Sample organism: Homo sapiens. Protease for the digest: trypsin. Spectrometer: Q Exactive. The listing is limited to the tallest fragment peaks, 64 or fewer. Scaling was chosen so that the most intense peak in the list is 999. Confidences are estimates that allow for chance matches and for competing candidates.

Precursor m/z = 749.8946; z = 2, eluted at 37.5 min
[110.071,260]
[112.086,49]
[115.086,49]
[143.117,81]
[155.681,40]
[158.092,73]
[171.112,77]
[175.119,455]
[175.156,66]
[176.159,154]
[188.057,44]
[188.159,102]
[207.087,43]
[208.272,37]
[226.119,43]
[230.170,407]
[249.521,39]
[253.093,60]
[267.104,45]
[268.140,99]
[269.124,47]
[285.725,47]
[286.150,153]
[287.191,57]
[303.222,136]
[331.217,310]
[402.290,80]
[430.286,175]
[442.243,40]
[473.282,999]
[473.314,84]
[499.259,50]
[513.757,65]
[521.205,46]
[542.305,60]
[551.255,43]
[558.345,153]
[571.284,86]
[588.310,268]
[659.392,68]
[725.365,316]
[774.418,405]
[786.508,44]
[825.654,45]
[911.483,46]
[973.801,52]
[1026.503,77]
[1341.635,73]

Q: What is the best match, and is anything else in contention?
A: (tmt)-TVQTDHN(deam)AVQR
Confidence: very strong

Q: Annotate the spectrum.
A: 110.07 H immonium, 112.09 R-17 immonium, 143.12 int. AV-28, 158.09 y1-17, 171.11 int. AV, 175.12 y1, 230.17 cleaved tag, 253.09 int. DH, 286.15 y2-17, 303.22 a1, 331.22 b1, 402.29 a2, 430.29 b2, 473.28 y4, 513.76 b7(2+), 558.35 b3, 571.28 y5-17, 588.31 y5, 659.39 b4, 725.37 y6, 774.42 b5, 911.48 b6, 1026.50 b7